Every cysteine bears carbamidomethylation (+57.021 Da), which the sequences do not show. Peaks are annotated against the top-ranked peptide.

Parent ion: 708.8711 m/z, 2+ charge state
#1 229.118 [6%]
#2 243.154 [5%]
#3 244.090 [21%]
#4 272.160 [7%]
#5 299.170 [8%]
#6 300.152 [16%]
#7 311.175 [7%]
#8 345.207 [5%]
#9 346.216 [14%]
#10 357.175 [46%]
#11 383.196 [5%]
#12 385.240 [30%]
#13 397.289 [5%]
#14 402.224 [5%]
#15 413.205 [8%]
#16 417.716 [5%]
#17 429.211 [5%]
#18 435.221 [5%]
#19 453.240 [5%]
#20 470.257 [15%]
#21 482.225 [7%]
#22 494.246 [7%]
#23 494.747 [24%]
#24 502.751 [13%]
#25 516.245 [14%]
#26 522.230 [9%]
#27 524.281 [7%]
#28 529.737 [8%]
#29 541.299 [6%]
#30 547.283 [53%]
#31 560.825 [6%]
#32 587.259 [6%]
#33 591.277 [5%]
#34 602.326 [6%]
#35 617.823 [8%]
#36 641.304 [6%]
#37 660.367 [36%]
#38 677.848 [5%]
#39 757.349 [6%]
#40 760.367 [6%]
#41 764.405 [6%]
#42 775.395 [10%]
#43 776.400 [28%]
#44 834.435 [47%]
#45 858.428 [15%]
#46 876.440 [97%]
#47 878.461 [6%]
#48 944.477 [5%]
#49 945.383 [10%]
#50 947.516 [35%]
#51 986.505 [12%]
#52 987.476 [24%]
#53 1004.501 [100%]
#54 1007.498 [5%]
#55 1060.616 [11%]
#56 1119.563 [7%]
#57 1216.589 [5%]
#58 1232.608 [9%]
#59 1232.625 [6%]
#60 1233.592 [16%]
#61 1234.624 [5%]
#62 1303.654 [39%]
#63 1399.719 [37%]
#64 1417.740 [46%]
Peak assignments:
* 229.12 = internal N[+0.9840]L
* 272.16 = a3
* 300.15 = b3
* 357.18 = internal N[+0.9840]LQ
* 494.25 = y9-NH3^2
* 502.75 = y9^2
* 541.30 = b5
* 547.28 = y5
* 660.37 = y6
* 775.40 = y7
* 858.43 = y8-H2O
* 876.44 = y8
* 987.48 = y9-NH3
* 1004.50 = y9
* 1232.61 = y11
* 1303.65 = y12
Match: IAN[+0.9840]LQTDLSDGLR
Match confidence: very high
Other candidates: n/a
Modified residues: deamidation on N3; Mass error: +1.4 ppm; Matched intensity: 46%; Bond coverage: 8 of 12; Protein's organism: Homo sapiens; Neutral mass: 1415.728 Da

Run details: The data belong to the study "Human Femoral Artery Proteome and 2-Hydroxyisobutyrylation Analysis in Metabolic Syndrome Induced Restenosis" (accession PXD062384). Sample organism: Homo sapiens. The study examines how metabolic syndrome relates to restenosis after stenting in peripheral arterial disease, profiling the proteome and lysine 2-hydroxyisobutyrylation (Khib) in human femoral artery tissue. Whole-proteome and Khib-modified peptide analyses were performed on restenotic vessels from patients with and without metabolic syndrome. Protein digestion was performed with trypsin. Measured on timsTOF Pro. Where isotope peaks gave a fragment's charge, it was converted to its singly charged m/z.